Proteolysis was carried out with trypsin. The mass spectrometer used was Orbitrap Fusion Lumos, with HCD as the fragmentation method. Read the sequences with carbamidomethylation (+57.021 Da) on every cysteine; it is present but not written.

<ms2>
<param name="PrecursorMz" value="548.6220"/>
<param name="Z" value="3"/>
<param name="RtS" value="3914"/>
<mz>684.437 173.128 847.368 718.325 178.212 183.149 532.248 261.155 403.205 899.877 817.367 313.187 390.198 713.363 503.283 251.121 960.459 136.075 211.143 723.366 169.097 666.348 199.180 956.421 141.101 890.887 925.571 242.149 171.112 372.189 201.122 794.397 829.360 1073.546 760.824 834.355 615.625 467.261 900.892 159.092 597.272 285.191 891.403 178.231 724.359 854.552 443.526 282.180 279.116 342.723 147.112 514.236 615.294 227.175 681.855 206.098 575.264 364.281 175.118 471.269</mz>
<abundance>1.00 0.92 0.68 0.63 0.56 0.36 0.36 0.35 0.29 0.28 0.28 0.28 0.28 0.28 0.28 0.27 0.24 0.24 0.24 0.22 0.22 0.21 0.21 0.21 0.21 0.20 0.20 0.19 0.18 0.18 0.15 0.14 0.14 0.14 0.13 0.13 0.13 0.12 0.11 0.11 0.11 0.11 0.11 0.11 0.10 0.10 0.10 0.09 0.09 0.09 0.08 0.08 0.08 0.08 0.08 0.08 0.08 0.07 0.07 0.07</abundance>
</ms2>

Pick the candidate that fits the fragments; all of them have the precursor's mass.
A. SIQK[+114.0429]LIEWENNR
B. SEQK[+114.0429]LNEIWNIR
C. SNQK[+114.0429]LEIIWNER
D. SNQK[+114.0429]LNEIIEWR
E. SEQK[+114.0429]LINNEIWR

A
Looking at matched b and y ions, we get 8 for A, 1 for B, 1 for C, 1 for D and 1 for E.

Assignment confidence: 99%
Marked peaks: [(175.118, "y1"), (403.205, "y3"), (532.248, "y4"), (718.325, "y5"), (847.368, "y6"), (960.459, "y7"), (1073.546, "y8"), (201.122, "b2"), (514.236, "y4-18"), (829.360, "y6-18"), (713.363, "y10-18^2+"), (173.128, "a2"), (159.092, "imm W")]